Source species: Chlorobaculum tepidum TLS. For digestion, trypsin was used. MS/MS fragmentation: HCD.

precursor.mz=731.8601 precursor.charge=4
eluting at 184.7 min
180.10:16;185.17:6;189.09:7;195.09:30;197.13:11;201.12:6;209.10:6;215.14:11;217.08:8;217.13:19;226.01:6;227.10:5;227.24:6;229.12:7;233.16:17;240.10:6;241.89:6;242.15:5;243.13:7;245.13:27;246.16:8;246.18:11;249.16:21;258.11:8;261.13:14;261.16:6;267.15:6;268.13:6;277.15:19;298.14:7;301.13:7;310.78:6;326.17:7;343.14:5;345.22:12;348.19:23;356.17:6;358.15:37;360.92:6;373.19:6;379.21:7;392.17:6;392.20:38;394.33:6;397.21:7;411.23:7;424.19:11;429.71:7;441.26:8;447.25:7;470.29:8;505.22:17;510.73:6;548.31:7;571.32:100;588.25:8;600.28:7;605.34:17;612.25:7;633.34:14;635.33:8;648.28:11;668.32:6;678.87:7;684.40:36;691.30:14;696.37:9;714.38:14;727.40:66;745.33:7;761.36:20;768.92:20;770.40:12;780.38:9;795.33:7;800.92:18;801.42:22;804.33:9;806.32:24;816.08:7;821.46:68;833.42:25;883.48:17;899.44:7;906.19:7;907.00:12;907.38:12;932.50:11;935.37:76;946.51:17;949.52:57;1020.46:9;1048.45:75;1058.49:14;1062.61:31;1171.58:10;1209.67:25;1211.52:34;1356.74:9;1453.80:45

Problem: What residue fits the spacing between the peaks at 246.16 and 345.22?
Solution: Gap: 99.06 | Match: valine (V) | Residue mass: 99.07

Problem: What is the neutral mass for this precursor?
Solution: By the relation M = (m/z − 1.00728) × 4, M is 2923.411 Da.

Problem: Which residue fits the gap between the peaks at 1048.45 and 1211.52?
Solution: Observed difference: 163.07. Matching residue: tyrosine (Y). Residue mass: 163.06.

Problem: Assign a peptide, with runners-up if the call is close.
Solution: GHYFWDEIYIM[Oxidation]PFFIQHLPEVAR
P(correct): 99%
Close rivals: none close

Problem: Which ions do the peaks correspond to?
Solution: 195.09: b2; 201.12: internal EV-28; 215.14: internal EI-28; 217.13: internal PF-28; 227.10: internal PE; 229.12: internal EV; 233.16: internal FI-28; 242.15: internal IQ; 243.13: internal EI; 245.13: internal PF; 246.16: y2; 261.13: internal IM[Oxidation]; 261.16: internal FI; 277.15: y5-18^2; 301.13: internal HY; 326.17: internal PEV; 345.22: y3; 358.15: b3; 379.21: internal IQH; 392.20: internal PFF; 397.21: internal PEVA; 424.19: internal YIM[Oxidation]; 505.22: b4; 571.32: y5; 605.34: y10^2; 612.25: internal YFWD; 633.34: internal PFFIQ; 678.87: y11^2; 684.40: y6; 691.30: b5; 727.40: y12^2; 768.92: y13-64^2; 770.40: internal PFFIQH; 800.92: y13^2; 801.42: y13^2 13C; 806.32: b6; 821.46: y7; 907.38: a7; 932.50: y8-17; 935.37: b7; 949.52: y8; 1020.46: a8; 1048.45: b8; 1062.61: y9; 1209.67: y10; 1211.52: b9; 1356.74: y11; 1453.80: y12

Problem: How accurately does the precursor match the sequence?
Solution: Theoretical m/z 731.8612; mass error -1.5 ppm.

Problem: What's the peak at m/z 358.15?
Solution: The peak at m/z 358.15 comes from b3, that is, the first 3 residues (GHY), charge 1+.

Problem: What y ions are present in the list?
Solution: y2, y3, y5, y6, y7, y8, y9, y10, y11, y12 and y13.

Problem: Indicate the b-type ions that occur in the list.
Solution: b2, b3, b4, b5, b6, b7, b8 and b9.